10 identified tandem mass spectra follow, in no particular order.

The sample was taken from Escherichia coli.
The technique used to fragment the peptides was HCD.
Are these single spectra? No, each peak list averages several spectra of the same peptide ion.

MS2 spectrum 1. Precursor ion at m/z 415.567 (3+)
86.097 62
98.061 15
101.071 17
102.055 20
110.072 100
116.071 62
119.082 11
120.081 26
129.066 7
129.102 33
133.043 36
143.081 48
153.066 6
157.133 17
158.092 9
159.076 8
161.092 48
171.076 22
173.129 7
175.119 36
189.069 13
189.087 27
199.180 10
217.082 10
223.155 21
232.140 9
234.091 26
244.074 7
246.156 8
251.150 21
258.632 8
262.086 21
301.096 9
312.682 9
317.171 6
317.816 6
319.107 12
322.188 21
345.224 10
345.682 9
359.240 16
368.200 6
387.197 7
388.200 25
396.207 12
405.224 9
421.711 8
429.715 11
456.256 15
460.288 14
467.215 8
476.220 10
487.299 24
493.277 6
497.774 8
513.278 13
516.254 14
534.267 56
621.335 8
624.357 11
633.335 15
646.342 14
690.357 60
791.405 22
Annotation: y1+ (175.119), y2+ (246.156), y3+ (359.240), y4+ (487.299), y5+ (624.357), y5++ (312.682), y8++ (497.774), b2+ (251.150), b4+ (493.277), b5+ (621.335), y1-NH3+ (158.092), y6-NH3++ (368.200), a2+ (223.155), immonium L/I (86.097), immonium Q (101.071), immonium E (102.055), immonium H (110.072)
Sequence: HLLEQHQLAR - 0.99
Calculated mass: 1243.6786 Da
Stretches of unproven order: H1-L2, L3-E4

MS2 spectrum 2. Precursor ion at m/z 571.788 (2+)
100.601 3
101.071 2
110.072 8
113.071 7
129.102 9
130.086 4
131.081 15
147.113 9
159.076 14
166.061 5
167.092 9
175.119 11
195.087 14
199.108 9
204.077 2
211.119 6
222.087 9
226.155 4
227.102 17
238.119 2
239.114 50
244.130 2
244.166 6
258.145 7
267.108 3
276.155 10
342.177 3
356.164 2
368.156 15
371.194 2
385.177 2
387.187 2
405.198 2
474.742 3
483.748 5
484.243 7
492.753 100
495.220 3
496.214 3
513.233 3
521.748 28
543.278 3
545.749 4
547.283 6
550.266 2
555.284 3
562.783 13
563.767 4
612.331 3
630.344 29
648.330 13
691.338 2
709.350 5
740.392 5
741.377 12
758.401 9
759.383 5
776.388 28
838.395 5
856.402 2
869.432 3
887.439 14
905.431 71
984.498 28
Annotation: y1+ (147.113), y2+ (276.155), y3+ (405.198), y5+ (630.344), y6+ (758.401), y7+ (887.439), y8+ (984.498), y8++ (492.753), y9++ (543.278), b2+ (159.076), b5+ (513.233), y1-H2O+ (129.102), y1-NH3+ (130.086), y2-H2O+ (258.145), y3-H2O+ (387.187), y5-H2O+ (612.331), y6-H2O+ (740.392), y6-NH3+ (741.377), y6-NH3++ (371.194), y7-H2O+ (869.432), y8-H2O++ (483.748), y8-NH3++ (484.243), b3-H2O+ (238.119), b5-H2O+ (495.220), a2+ (131.081), parent-H2O++ (562.783), internal-TP (199.108), internal-PK (226.155), internal-PE (227.102), internal-PEQPKE (709.350), immonium Q (101.071)
Sequence: GTPEQPKEEK - 0.99
Calculated mass: 1141.5615 Da
Protein match: Small heat shock protein IbpB (ibpB, P0C058)
Species: Escherichia coli
Stretches of unproven order: P6-K7

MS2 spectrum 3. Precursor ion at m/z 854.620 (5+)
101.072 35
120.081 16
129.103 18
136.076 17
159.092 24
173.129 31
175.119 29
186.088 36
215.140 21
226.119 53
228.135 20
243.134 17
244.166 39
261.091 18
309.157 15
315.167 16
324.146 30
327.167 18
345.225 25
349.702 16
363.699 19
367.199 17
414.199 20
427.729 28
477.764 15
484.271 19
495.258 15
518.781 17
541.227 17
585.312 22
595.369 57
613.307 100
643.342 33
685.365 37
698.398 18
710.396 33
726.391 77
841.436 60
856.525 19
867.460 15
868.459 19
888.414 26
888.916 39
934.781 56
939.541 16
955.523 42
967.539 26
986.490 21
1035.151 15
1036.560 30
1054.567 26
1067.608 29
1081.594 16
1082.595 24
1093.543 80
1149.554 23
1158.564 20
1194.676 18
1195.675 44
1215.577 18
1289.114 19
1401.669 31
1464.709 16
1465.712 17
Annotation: y1+ (175.119), y3+ (345.225), y5+ (595.369), y6+ (710.396), y7+ (841.436), y8++ (477.764), y9+ (1067.608), y10+ (1195.675), y18++ (1093.543), y20++ (1215.577), y21++ (1289.114), y23++ (1401.669), y23+++ (934.781), b6+ (613.307), b7+ (726.391), b7++ (363.699), b8++ (427.729), b9+ (967.539), b9++ (484.271), b10+ (1054.567), y19-NH3++ (1149.554), b10-H2O+ (1036.560), b10-H2O++ (518.781), a6+ (585.312), a7+ (698.398), a9+ (939.541), internal-NA (186.088), internal-PQ (226.119), internal-LN (228.135), internal-SLN (315.167), internal-LNAD (414.199), immonium Q (101.072), immonium F (120.081), immonium Y (136.076)
Sequence: GRNEGVLQLSLNADPQFDEPPKESYC(cam)EQIIMDHLGLR - 0.90
Calculated mass: 4268.0630 Da
Protein match: Protein YhgF (yhgF, P46837)
Species: Escherichia coli
Stretches of unproven order: G1-V6, L11-D14, P15-Q16, D18-E19, P20-E27, H33-L34, G35-L36

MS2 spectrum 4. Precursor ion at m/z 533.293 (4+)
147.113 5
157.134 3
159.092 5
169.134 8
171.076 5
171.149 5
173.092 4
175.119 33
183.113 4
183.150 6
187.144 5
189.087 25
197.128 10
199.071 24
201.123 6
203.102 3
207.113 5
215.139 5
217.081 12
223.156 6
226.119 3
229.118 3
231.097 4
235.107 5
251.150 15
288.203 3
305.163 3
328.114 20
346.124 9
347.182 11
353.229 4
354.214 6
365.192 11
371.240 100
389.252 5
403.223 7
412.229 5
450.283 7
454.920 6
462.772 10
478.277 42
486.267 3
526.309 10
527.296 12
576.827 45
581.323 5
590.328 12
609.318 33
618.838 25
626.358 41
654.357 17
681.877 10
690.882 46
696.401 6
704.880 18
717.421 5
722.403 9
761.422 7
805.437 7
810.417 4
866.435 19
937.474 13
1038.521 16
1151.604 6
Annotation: y1+ (175.119), y3+ (371.240), y4+ (486.267), y6+ (696.401), y10++ (590.328), y11++ (618.838), y12++ (654.357), y13++ (704.880), y14++ (761.422), b2+ (251.150), b3+ (365.192), b4+ (478.277), b5+ (609.318), b5++ (305.163), b6+ (722.403), b7++ (412.229), y3-H2O+ (353.229), y3-NH3+ (354.214), b3-H2O+ (347.182), b7-H2O+ (805.437), b7-H2O++ (403.223), a2+ (223.156), a4+ (450.283), a5+ (581.323), internal-PV-CO (169.134), internal-TA (173.092), internal-IT-CO (187.144), internal-PV (197.128), internal-LD-CO (201.123), internal-IT (215.139), internal-AGP (226.119), internal-LD (229.118)
Sequence: HLNIMITAGPTREPLDPVR - 0.99
Calculated mass: 2129.1415 Da
Protein match: Coenzyme A biosynthesis bifunctional protein CoaBC (coaBC, P0ABQ0)
Species: Escherichia coli
Stretches of unproven order: H1-L2, P10-E13, P14-L15, P17-V18

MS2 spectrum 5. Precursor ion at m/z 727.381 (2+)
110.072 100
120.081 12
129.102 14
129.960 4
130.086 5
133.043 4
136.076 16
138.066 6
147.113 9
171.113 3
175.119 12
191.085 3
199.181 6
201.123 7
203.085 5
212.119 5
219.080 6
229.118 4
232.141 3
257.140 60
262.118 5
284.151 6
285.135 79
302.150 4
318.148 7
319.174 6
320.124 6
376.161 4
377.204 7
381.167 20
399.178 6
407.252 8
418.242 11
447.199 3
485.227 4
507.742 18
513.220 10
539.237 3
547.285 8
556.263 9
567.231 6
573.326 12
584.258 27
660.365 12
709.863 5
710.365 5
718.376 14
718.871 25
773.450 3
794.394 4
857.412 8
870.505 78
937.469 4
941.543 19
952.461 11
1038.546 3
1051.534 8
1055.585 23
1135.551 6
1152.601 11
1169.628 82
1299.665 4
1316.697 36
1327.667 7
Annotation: y1+ (175.119), y2+ (232.141), y3+ (319.174), y4+ (418.242), y5+ (547.285), y6+ (660.365), y7+ (773.450), y8+ (870.505), y9+ (941.543), y10+ (1055.585), y11+ (1169.628), y12+ (1316.697), b2+ (285.135), b3+ (399.178), b4+ (513.220), b5+ (584.258), b7+ (794.394), y11-NH3+ (1152.601), y12-NH3+ (1299.665), b3-H2O+ (381.167), b5-NH3+ (567.231), a2+ (257.140), a4+ (485.227), a5+ (556.263), parent-H2O++ (718.376), parent-NH3++ (718.871), internal-EV-CO (201.123), internal-EV (229.118), internal-FN (262.118), internal-FNN (376.161), internal-FNNA (447.199), immonium H (110.072), immonium F (120.081)
Sequence: HFNNAPIIEVSGR - 0.99
Calculated mass: 1452.7474 Da
Protein match: ATP-dependent RNA helicase HrpA (hrpA, P43329)
Species: Escherichia coli
Stretches of unproven order: none

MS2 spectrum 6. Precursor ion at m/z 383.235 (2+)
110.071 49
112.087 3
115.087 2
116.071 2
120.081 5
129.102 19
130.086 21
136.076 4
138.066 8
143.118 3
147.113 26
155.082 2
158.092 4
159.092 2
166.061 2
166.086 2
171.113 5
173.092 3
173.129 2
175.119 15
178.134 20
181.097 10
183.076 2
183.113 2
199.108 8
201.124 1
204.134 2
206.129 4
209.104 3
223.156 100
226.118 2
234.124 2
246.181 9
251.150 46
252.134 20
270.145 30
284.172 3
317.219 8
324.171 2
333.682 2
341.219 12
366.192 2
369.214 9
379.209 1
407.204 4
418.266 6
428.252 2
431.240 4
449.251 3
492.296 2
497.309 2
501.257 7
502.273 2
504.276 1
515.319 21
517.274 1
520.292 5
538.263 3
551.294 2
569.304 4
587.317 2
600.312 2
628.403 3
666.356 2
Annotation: y1+ (147.113), y2+ (246.181), y3+ (317.219), y4+ (418.266), y5+ (515.319), y6+ (628.403), b2+ (251.150), b4+ (449.251), b5+ (520.292), y1-H2O+ (129.102), y1-NH3+ (130.086), y4-NH3++ (201.124), y5-H2O+ (497.309), b4-H2O+ (431.240), b5-H2O+ (502.273), a2+ (223.156), a5+ (492.296), internal-AV-CO (143.118), internal-TA-H2O (155.082), internal-AV (171.113), internal-TA (173.092), internal-PT-H2O (181.097), internal-PT (199.108), internal-PTA-H2O (252.134), internal-PTA (270.145), internal-PTAV (369.214), immonium H (110.071)
Sequence: HIPTAVK - 0.99
Calculated mass: 764.4545 Da
Protein match: Malate dehydrogenase (mdh, P61889)
Species: Escherichia coli
Stretches of unproven order: none

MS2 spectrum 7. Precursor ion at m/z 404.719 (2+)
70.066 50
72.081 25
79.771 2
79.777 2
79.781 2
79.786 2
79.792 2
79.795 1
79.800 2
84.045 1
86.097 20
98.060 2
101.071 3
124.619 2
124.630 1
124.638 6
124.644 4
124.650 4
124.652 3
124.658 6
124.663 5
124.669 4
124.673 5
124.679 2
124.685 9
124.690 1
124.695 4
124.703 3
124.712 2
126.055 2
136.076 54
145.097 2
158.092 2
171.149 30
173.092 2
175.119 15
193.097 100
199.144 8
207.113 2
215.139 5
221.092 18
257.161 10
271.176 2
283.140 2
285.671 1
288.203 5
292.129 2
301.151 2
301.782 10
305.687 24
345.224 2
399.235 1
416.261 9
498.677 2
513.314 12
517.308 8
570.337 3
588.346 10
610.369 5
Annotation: y1+ (175.119), y2+ (288.203), y3+ (416.261), y4+ (517.308), y5+ (588.346), b2+ (221.092), b3+ (292.129), y1-NH3+ (158.092), y2-NH3+ (271.176), y3-NH3+ (399.235), y5-H2O+ (570.337), y5-H2O++ (285.671), a2+ (193.097), internal-AT-CO (145.097), internal-AT (173.092), internal-ATQ-H2O (283.140), internal-ATQ (301.151), immonium Q-NH3 (84.045), immonium L/I (86.097), immonium Q (101.071), immonium Y (136.076)
Sequence: GYATQLR - 0.99
Calculated mass: 807.4239 Da
Protein match: Elongation factor G (fusA, P0A6M8)
Species: Escherichia coli
Stretches of unproven order: G1-Y2

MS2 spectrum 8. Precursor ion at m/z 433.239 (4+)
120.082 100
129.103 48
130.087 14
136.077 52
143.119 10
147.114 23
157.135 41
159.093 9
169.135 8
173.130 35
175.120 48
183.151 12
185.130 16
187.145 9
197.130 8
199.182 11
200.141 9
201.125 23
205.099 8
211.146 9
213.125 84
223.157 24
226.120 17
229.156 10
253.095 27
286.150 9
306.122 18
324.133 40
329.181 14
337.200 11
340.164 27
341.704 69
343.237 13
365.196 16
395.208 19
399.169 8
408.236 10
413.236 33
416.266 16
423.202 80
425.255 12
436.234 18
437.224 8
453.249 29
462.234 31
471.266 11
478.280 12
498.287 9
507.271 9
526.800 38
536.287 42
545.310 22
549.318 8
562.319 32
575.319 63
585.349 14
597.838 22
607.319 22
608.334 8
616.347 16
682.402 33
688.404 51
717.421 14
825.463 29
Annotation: y1+ (175.120), y4+ (462.234), y5+ (575.319), y6+ (688.404), y7+ (825.463), y7++ (413.236), y9++ (498.287), y10++ (526.800), y11++ (562.319), y12++ (597.838), b2+ (253.095), b3+ (324.133), b4+ (423.202), b5+ (536.287), b6+ (607.319), b10++ (453.249), y2-H2O+ (286.150), b3-H2O+ (306.122), a4+ (395.208), internal-GGLH (365.196)
Sequence: HDAVLAAGGLHIIGTER - 0.99
Calculated mass: 1728.9271 Da
Stretches of unproven order: H1-D2, G9-L10, G14-E16

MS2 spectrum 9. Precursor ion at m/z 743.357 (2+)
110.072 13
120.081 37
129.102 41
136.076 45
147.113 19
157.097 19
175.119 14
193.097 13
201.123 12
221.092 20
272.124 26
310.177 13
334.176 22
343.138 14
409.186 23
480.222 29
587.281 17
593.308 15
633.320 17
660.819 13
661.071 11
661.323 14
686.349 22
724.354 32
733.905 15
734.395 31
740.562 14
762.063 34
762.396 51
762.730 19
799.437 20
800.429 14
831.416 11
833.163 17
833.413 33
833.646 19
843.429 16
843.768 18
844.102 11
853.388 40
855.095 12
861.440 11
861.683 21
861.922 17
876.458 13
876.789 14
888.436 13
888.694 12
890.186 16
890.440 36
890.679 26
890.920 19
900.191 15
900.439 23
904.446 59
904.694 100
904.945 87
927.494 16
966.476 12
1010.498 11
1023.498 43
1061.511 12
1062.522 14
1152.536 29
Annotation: y1+ (175.119), y3+ (409.186), y4+ (480.222), y5+ (593.308), y6+ (724.354), y7+ (853.388), y8+ (966.476), y9+ (1023.498), y10+ (1152.536), b2+ (221.092), b3+ (334.176), b6+ (633.320), a2+ (193.097), immonium Y (136.076)
Sequence: GYIEGLEMLASM(ox)R - 0.99
Calculated mass: 1484.7003 Da
Protein match: Glutamate-pyruvate aminotransferase AlaA (alaA, P0A959)
Species: Escherichia coli
Stretches of unproven order: G1-Y2, S11-M12

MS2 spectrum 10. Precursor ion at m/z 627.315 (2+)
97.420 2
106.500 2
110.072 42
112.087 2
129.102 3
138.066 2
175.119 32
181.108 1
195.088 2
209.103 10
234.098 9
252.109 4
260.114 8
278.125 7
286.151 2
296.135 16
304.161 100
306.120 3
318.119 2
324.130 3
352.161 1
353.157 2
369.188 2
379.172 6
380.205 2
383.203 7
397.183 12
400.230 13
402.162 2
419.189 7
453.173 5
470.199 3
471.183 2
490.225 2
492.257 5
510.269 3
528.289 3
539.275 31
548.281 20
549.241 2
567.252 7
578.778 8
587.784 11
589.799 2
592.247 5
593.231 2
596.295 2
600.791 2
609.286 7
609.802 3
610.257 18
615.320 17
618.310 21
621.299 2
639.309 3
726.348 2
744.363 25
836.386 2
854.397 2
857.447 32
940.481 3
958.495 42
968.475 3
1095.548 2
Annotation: y1+ (175.119), y3+ (400.230), y4+ (528.289), y5+ (615.320), y6+ (744.363), y7+ (857.447), y8+ (958.495), y9+ (1095.548), y9++ (548.281), b3+ (296.135), b4+ (397.183), b5+ (510.269), b6+ (639.309), b7+ (726.348), b8+ (854.397), y2-NH3+ (286.151), y3-NH3+ (383.203), y8-H2O+ (940.481), y9-H2O++ (539.275), y10-H2O++ (589.799), b3-H2O+ (278.125), b4-H2O+ (379.172), b5-H2O+ (492.257), b6-H2O+ (621.299), b8-H2O+ (836.386), b8-NH3++ (419.189), a4+ (369.188), parent-H2O++ (618.310), immonium H (110.072), immonium R-NH3 (112.087)
Sequence: GTHTLESQPQR - 0.99
Calculated mass: 1252.6160 Da
Protein match: Ferric enterobactin-binding periplasmic protein FepB (fepB, P0AEL6)
Species: Escherichia coli
Stretches of unproven order: G1-T2, P9-Q10